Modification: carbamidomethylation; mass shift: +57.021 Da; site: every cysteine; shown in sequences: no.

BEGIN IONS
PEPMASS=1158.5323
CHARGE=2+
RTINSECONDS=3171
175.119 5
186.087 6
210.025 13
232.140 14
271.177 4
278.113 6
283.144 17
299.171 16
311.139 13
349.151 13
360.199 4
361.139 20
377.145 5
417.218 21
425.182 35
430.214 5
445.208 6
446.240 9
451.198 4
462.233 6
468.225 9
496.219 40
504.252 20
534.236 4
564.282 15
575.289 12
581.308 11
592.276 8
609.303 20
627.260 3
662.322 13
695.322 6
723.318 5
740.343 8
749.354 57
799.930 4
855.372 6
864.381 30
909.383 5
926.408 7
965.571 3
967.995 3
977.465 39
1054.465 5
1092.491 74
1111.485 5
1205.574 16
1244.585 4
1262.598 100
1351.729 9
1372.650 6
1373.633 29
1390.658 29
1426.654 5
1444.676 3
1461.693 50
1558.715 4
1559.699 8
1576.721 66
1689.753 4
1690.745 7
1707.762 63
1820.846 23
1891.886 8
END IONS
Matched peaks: 175.119: y1 +R | 232.140: y2 +G | 360.199: y3 +Q | 417.218: y4 +G | 504.252: y5 +S | 575.289: y6 +A | 662.322: y7 +S | 749.354: y8 +S | 864.381: y9 +D | 977.465: y10 +L | 1092.491: y11 +D | 1205.574: y12 +I | 1262.598: y13 +G | 1390.658: y14 +Q | 1461.693: y15 +A | 1576.721: y16 +D | 1707.762: y17 +M | 1820.846: y18 +L | 1891.886: y19 +A | 311.139: b2 +FY | 425.182: b3 +N | 496.219: b4 +A | 609.303: b5 +L | 740.343: b6 +M | 855.372: b7 +D | 926.408: b8 +A | 1054.465: b9 +Q | 1111.485: b10 +G | 1244.585: y13-H2O | 1372.650: y14-H2O | 1373.633: y14-NH3 | 1444.676: y15-NH3 | 1558.715: y16-H2O | 1559.699: y16-NH3 | 1689.753: y17-H2O | 1690.745: y17-NH3 | 592.276: b5-NH3 | 723.318: b6-NH3 | 909.383: b8-NH3 | 283.144: a2 | 468.225: a4 | 581.308: a5 | 186.087: internal-NA | 278.113: internal-YN | 299.171: internal-NAL | 349.151: internal-YNA | 430.214: internal-NALM | 462.233: internal-YNAL
Potential peptides: {"FYNALMDAQGIDLDSSASGQGR": "high"}
Modified residues: none
Elemental formula: C97H150N28O36S
Error: +0.5 ppm
Intensity explained: 89%
Protein match: Sll0822 protein (sll0822, Q55432)
Location: 52-73
Organism: Synechocystis sp.
Measured neutral mass: 2315.050 Da

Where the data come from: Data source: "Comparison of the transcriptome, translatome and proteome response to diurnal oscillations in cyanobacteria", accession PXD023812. The sample was obtained from Synechocystis sp. PCC 6803 substr. GT-I. Recorded for this sample: strain: PCC 6803 substrain GT-I; material: cells; medium: BG-11; setting: turbidostat photobioreactor, artificial day-night light regime, 7% CO2. The protease used was trypsin. Precursors were fragmented using HCD; instrument: Q Exactive HF.